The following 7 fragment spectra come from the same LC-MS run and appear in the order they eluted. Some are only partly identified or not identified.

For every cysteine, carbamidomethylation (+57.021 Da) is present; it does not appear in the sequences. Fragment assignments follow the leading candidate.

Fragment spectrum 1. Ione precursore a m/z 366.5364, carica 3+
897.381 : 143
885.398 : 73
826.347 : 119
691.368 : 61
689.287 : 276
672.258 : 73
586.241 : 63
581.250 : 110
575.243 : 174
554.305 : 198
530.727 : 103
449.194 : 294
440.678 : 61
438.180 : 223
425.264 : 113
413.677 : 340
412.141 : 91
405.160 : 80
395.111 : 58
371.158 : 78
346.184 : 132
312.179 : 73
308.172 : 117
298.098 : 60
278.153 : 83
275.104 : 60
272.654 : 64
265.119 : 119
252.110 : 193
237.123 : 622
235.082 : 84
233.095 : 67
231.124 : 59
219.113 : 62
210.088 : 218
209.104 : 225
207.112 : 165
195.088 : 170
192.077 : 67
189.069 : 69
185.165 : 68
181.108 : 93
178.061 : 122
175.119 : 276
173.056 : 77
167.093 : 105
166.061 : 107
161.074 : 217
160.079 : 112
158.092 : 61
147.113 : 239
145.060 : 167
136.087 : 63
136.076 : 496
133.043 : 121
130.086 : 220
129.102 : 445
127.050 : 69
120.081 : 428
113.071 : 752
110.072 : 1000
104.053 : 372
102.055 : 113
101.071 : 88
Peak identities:
- imm. H, 110.072
- y(1), 175.119
- y(4), 554.305
- b(2), 195.088
- y(5)²⁺, 346.184
- b(3), 308.172
- y(3), 425.264
- imm. E, 102.055
- a(2), 167.093
- y(2), 312.179
- b(5)²⁺, 272.654
- y(5), 691.368
- y(1)-NH3, 158.092
Peptide: GHLVHELHR 98%
Calculated monoisotopic mass: 1096.5890 Da
Share of listed intensity explained: 22%
Bond coverage: 7 of 8
Protein: Mitochondrial 3-ketoacyl-coa thiolase (DPMN_008950, A0A9D4N0A8)
Residues: 366-374
Observed mass: 1096.587 Da

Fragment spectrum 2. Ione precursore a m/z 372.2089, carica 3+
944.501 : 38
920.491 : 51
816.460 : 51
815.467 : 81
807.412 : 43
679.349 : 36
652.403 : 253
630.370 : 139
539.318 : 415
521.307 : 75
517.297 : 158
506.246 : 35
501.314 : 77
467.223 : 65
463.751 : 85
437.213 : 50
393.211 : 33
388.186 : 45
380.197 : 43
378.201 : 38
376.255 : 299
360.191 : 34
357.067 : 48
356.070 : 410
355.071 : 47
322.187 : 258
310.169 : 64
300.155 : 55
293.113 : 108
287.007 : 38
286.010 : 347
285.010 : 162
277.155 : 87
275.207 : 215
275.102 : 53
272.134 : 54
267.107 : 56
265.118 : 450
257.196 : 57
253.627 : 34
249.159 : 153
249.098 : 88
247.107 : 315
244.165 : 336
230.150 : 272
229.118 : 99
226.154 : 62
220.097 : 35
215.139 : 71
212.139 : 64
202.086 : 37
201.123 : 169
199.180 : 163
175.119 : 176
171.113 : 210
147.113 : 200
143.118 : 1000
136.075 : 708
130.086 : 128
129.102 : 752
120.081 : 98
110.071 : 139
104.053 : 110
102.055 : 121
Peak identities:
- a(2), 143.118
- y(1)-H2O, 129.102
- imm. Y, 136.075
- y(4), 539.318
- y(3), 376.255
- y(5), 652.403
- y(2), 275.207
- b(2), 171.113
- y(1), 147.113
- y(1)-NH3, 130.086
- imm. E, 102.055
- y(7)-H2O²⁺, 463.751
- y(6), 815.467
- y(4)-H2O, 521.307
- y(2)-H2O, 257.196
- b(3), 300.155
- int(LYT), 378.201
- y(7), 944.501
- int(LYT-H2O), 360.191
- int(YTK), 393.211
Peptide: AVEYLYTKK 99%
Calculated monoisotopic mass: 1113.6070 Da
Share of listed intensity explained: 47%
Bond coverage: 7 of 8
Observed mass: 1113.605 Da

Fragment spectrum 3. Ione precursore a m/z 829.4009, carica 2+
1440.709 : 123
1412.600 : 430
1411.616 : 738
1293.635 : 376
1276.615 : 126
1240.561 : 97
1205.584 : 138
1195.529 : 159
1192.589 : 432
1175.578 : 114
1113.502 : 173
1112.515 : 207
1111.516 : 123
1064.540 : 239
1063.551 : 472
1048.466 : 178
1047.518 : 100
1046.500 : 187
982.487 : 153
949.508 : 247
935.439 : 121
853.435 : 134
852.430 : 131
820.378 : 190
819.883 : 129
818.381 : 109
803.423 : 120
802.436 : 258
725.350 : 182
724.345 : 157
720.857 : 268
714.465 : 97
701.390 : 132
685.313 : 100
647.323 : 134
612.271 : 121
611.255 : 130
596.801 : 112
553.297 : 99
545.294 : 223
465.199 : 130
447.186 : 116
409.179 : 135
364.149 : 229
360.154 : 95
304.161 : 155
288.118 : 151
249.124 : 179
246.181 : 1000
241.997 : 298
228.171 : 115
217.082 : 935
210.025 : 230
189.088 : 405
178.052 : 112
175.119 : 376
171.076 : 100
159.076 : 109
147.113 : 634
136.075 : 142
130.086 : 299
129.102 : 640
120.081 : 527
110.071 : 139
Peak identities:
- y(2), 246.181
- b(2), 217.082
- b(12), 1411.616
- y(1)-H2O, 129.102
- y(1), 147.113
- imm. F, 120.081
- y(9), 1063.551
- y(10), 1192.589
- a(2), 189.088
- y(11), 1293.635
- y(1)-NH3, 130.086
- y(12)²⁺, 720.857
- y(7), 802.436
- y(8), 949.508
- b(3), 364.149
- y(5), 545.294
- b(9), 1112.515
- prec-NH3²⁺, 820.378
- int(FT), 249.124
- y(11)²⁺, 647.323
- y(6), 701.390
- b(4), 465.199
- prec-H2O²⁺, 819.883
- y(11)-NH3, 1276.615
- y(12), 1440.709
- b(4)-H2O, 447.186
- y(2)-H2O, 228.171
- y(10)-NH3, 1175.578
- y(10)²⁺, 596.801
Peptide: SEFTENFTRPSDVK at M+1 99%
Calculated monoisotopic mass: 1655.7791 Da
Share of listed intensity explained: 63%
Bond coverage: 10 of 13
Protein: Uncharacterized protein (DPMN_008946, A0A9D4MX61)
Residues: 277-290
Observed mass: 1656.787 Da (M+1 peak)

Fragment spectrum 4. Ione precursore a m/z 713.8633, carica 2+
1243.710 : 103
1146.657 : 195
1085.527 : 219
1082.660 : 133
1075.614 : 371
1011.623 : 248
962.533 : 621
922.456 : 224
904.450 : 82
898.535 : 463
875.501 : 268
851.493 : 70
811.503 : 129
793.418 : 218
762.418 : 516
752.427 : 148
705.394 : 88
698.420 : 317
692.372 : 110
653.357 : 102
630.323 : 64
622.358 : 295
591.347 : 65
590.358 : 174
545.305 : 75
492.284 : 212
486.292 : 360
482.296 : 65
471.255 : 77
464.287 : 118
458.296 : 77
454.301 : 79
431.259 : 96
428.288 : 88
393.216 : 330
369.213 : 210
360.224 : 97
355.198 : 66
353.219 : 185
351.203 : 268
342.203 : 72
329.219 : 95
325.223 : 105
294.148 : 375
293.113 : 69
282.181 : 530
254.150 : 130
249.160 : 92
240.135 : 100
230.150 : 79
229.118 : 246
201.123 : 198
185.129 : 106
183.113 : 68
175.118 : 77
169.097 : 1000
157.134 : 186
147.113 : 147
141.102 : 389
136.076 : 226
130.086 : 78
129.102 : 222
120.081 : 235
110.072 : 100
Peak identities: none made
Peptide: none found
Observed mass: 1425.712 Da

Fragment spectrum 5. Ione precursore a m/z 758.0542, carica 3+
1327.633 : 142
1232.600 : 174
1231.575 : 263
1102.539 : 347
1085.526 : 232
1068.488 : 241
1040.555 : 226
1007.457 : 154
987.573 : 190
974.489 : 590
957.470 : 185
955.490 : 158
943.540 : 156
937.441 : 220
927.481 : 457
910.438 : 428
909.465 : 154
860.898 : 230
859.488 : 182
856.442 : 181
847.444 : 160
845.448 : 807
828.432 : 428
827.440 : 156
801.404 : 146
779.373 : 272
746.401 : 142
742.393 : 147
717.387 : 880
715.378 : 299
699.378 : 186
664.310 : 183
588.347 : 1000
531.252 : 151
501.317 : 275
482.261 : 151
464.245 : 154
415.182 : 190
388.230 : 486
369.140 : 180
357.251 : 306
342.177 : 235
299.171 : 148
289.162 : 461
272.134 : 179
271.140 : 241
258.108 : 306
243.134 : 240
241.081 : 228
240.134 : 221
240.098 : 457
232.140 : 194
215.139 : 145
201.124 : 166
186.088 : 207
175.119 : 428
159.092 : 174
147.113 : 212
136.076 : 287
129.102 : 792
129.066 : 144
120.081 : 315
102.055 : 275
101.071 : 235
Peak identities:
- y(5), 588.347
- y(6), 717.387
- y(7), 845.448
- y(8), 974.489
- y(3), 388.230
- y(2), 289.162
- b(8), 927.481
- int(EQ-H2O), 240.098
- y(1), 175.119
- b(8)-NH3, 910.438
- y(7)-NH3, 828.432
- y(9), 1102.539
- int(EQ), 258.108
- y(4), 501.317
- a(1), 102.055
- y(10), 1231.575
- int(IE), 243.134
- imm. Q, 101.071
- y(9)-NH3, 1085.526
- b(9), 1040.555
- b(2)-H2O, 240.134
- int(NA), 186.088
- y(6)-H2O, 699.378
- y(8)-NH3, 957.470
- b(7), 856.442
- y(2)-NH3, 272.134
- int(SL), 201.124
- y(7)-H2O, 827.440
- b(8)-H2O, 909.465
- b(8)²⁺, 464.245
- b(4)-H2O, 482.261
- int(NAL), 299.171
- b(6), 742.393
- int(IE-CO), 215.139
- y(11)-NH3, 1327.633
Peptide: EKIELENALEQEQESLVNR at M+1 99%
Calculated monoisotopic mass: 2270.1390 Da
Share of listed intensity explained: 63%
Bond coverage: 13 of 18
Protein: Coiled-coil domain-containing protein 6 (DPMN_030891, A0A9D4M189)
Residues: 171-189
Observed mass: 2271.141 Da (M+1 peak)

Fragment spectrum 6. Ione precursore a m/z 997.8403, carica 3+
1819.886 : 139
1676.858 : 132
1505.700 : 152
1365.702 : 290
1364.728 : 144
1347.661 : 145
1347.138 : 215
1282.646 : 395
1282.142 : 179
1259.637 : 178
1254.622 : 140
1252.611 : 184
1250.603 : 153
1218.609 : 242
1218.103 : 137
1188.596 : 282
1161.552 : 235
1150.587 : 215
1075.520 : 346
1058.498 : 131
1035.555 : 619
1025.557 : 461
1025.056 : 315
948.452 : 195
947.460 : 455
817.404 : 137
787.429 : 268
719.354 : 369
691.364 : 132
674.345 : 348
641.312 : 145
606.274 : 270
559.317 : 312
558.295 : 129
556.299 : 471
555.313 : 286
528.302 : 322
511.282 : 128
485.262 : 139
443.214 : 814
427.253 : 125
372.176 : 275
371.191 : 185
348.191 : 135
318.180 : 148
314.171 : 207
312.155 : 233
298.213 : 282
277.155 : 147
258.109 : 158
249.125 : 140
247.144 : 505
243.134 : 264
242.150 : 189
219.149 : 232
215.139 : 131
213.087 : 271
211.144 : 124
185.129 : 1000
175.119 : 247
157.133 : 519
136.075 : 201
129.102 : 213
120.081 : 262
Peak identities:
- b(2), 185.129
- a(2), 157.133
- y(8), 947.460
- y(23)²⁺ M+1, 1282.646
- y(6), 674.345
- y(9), 1075.520
- y(5), 559.317
- b(6), 555.313
- y(10), 1188.596
- b(3), 298.213
- y(7), 787.429
- imm. F, 120.081
- y(1), 175.119
- y(21)²⁺ M+1, 1218.609
- y(20)²⁺, 1161.552
- int(EAI), 314.171
- int(GAI), 242.150
- int(LEGA), 371.191
- y(23)²⁺, 1282.142
- y(11), 1259.637
- int(EGA), 258.109
- y(13), 1505.700
- y(16), 1819.886
- y(21)²⁺, 1218.103
- y(14)²⁺, 817.404
- y(9)-NH3, 1058.498
- b(4), 427.253
Peptide: ALLEGAIFNQLGEKDMALQCLDEAIAR at M+2 90%; else ALLEGAIFN(+0.98)QLGEKDMALQCLDEAIAR at M+1 10%
A deamidated peptide is hard to tell from a heavier isotope of the unmodified one.
Calculated monoisotopic mass: 2988.5049 Da
Share of listed intensity explained: 45%
Bond coverage: 16 of 26
Protein: Tetratricopeptide repeat protein 39C (DPMN_068958, A0A9D3Z2L2)
Residues: 518-544
Observed mass: 2990.499 Da (M+2 peak)

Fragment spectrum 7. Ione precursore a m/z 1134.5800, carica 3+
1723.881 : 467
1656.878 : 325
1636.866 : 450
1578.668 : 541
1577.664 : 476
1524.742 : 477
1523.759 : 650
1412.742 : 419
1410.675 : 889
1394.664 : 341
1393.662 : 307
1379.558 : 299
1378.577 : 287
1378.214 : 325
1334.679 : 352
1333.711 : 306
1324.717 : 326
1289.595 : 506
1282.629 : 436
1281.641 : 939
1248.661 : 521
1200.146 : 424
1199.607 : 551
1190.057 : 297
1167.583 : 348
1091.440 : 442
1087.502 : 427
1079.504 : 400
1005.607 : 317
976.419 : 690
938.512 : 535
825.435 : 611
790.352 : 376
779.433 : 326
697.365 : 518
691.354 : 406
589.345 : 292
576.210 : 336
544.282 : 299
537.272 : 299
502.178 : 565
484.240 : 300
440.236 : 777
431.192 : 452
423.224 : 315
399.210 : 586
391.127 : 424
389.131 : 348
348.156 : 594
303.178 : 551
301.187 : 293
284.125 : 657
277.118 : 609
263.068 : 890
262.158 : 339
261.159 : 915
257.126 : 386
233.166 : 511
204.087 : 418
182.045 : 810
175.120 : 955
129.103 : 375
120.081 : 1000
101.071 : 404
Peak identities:
- imm. F, 120.081
- y(1), 175.120
- y(11), 1281.641
- b(2), 263.068
- y(12), 1410.675
- y(3), 440.236
- y(13), 1523.759
- y(7), 825.435
- y(2), 303.178
- y(8), 938.512
- y(23)²⁺, 1248.661
- y(6), 697.365
- y(15), 1723.881
- y(14), 1636.866
- b(3), 391.127
- y(27)²⁺, 1412.742
- imm. Q, 101.071
- int(GGAA), 257.126
- y(10), 1167.583
- b(15) M+1, 1394.664
- b(6), 576.210
- y(25)-H2O²⁺, 1324.717
- b(15), 1393.662
- y(25)²⁺, 1333.711
Peptide: DM(+15.99)QGGAASGIGLTAFVLASLLENNDLQGSIHQR at M+2 90%
Calculated monoisotopic mass: 3398.6889 Da
Share of listed intensity explained: 43%
Bond coverage: 18 of 32
Protein: CD109 antigen (DPMN_108528, A0A9D4K9B4)
Residues: 1064-1096
Observed mass: 3400.718 Da (M+2 peak)

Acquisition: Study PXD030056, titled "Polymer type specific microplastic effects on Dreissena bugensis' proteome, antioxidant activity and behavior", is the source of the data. Organism of origin: Dreissena rostriformis bugensis. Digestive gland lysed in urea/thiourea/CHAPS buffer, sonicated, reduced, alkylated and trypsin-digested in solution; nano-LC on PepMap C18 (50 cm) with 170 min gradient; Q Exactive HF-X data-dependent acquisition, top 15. Conditions of this sample: material: digestive gland. Cleavage enzyme: trypsin. Instrument for these spectra: Q Exactive HF-X.